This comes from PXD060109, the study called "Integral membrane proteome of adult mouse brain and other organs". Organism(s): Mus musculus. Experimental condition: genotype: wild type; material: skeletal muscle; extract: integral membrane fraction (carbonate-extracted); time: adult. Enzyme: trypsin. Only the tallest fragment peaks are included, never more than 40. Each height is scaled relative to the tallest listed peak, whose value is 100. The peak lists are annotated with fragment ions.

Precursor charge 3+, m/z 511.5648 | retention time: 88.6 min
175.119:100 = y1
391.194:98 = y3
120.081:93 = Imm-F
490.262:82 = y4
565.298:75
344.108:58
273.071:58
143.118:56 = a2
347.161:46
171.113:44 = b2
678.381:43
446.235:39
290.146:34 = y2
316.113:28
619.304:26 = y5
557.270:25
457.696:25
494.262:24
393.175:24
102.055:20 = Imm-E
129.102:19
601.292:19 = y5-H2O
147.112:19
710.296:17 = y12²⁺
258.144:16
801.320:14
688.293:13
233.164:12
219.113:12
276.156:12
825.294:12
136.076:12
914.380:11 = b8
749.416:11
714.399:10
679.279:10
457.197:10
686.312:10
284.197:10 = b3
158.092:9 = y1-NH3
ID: IGIFSENEEVTDR, carrying an aluminium ion in place of three protons (+23.958 Da) at an undetermined site (confidence 0.90)
Taxon: Mus musculus
Neutral mass: 1531.673 Da